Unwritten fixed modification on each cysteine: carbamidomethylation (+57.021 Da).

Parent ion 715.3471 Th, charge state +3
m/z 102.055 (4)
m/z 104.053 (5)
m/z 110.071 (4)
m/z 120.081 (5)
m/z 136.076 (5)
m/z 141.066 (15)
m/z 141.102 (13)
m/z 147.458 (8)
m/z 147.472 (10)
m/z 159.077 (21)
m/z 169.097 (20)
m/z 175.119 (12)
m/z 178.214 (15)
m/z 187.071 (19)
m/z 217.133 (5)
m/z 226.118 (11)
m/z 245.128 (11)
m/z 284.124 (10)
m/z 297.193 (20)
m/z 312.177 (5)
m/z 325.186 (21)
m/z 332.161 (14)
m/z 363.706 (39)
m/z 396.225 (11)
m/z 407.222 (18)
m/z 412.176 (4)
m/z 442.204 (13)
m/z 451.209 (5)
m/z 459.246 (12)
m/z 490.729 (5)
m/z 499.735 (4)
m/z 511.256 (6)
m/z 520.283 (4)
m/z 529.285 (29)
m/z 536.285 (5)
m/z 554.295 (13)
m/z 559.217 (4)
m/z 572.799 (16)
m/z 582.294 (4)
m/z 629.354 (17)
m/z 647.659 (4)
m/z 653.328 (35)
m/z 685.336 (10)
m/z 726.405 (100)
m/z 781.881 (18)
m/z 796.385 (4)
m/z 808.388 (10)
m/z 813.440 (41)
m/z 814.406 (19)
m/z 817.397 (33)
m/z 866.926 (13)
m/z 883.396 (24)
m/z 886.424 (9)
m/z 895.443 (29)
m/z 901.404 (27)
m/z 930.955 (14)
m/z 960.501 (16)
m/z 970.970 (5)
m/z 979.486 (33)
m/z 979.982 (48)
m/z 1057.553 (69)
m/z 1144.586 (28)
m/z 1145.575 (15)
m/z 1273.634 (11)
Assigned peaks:
y1 175.119
y2 312.177
y3 459.246
y5 629.354
y6 726.405
y6^2+ 363.706
y7 813.440
y7^2+ 407.222
y8 960.501
y9 1057.553
y9^2+ 529.285
y10 1144.586
y10^2+ 572.799
y11 1273.634
y14^2+ 781.881
y15^2+ 817.397
y16^2+ 866.926
y17^2+ 895.443
y18^2+ 930.955
y19^2+ 979.486
y19^3+ 653.328
b2 187.071
b3 284.124
b5 412.176
b6 511.256
b7 582.294
y9-18^2+ 520.283
y15-18^2+ 808.388
y17-18^2+ 886.424
y19-17^2+ 970.970
a2 159.077
a7 554.295
int(PA-28) 141.102
int(PA) 169.097
int(PF-28) 217.133
int(PAG) 226.118
int(PF) 245.128
int(PAGV) 325.186
int(SPF) 332.161
int(PAGVA) 396.225
immonium E 102.055
immonium M 104.053
immonium H 110.071
immonium F 120.081
y19^2+ iso1 979.982
y10 iso1 1145.575
Interpretation: GEPAGVAGTMESPFSPGLFHR, probability 99%
Calculated mass: 2143.0157 Da | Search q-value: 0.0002 | Neutral mass: 2143.019 Da

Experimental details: Sample details: run type: standard; material: synthetic tryptic peptide pool. The instrument was Orbitrap Fusion ETD, and the fragmentation method was HCD. Source: synthetic peptides.